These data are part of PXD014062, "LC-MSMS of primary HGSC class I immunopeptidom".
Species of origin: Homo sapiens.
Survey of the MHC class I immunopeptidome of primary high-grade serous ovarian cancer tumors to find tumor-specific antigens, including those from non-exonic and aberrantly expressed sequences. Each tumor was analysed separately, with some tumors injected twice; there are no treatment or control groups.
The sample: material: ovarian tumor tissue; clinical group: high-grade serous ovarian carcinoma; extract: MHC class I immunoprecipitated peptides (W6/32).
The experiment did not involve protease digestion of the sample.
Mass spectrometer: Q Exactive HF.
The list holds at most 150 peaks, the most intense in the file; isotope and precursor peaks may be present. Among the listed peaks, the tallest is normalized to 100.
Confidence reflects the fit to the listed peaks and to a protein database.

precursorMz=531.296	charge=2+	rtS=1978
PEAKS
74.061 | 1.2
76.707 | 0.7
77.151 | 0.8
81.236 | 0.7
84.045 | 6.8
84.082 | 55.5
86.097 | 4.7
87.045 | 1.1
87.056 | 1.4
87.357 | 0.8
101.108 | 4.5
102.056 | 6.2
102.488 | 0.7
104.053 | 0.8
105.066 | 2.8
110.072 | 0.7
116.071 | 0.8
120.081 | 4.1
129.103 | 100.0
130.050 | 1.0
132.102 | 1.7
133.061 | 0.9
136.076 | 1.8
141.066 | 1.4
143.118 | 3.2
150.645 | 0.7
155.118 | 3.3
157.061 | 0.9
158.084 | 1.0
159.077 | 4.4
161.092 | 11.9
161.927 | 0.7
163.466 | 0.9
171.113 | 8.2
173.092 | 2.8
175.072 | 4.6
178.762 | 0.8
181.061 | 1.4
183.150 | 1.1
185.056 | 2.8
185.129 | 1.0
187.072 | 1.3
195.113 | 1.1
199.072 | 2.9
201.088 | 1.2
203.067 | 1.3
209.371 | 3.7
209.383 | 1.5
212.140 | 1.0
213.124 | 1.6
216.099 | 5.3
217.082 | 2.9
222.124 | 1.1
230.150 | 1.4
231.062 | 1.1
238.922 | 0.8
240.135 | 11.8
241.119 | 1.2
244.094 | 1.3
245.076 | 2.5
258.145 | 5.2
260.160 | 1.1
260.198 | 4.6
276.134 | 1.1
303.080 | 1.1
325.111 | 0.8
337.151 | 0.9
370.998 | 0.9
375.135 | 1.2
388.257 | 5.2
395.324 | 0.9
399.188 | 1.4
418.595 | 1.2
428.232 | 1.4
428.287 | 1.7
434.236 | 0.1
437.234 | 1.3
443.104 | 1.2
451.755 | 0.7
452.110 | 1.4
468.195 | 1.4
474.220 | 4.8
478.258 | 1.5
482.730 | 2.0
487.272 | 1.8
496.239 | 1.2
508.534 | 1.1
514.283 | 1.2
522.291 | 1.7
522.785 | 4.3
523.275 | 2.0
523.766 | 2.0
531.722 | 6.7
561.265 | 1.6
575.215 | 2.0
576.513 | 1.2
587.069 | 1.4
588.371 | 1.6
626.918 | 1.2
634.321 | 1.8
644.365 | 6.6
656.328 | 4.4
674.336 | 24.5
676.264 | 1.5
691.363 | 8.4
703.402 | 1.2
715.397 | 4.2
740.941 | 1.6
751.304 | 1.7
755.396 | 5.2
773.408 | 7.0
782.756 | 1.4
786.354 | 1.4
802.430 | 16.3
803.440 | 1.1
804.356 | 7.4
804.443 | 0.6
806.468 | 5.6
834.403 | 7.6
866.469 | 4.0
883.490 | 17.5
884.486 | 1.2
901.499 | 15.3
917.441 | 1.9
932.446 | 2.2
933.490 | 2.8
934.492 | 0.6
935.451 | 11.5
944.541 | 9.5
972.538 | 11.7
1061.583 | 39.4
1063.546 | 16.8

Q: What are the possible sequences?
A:
1. KETDSLKVAA (secure)

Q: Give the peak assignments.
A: imm(T) (74.061); imm(E-H2O) (84.045); imm(K-NH3) (84.082); imm(L/I) (86.097); a1 (101.108); imm(E) (102.056); y2 (161.092); a2 (230.150); b2-H2O (240.135); b2-NH3 (241.119); b2 (258.145); y3 (260.160); y4 (388.257); internal-SLKV (428.287); b4 (474.220); b9-NH3(2+) (478.258); parent-H2O(2+) (522.291); parent-NH3(2+) (522.785); y6 (588.371); b6-H2O (656.328); b6 (674.336); y7 (703.402); b7 (802.430); b7+i (803.440); b7+2i (804.443); b8-H2O (883.490); b8-H2O+i (884.486); b8 (901.499); y9 (933.490); y9+i (934.492); a9 (944.541); b9 (972.538); parent (1061.583)
Another precursor seems to contribute: KTAEMNEKL, charge 2, m/z 532.28; its peaks: y1 (132.102); y2 (260.198); y5 (634.321); b7 (804.356); y7 (834.403); b8 (932.446); y8 (935.451)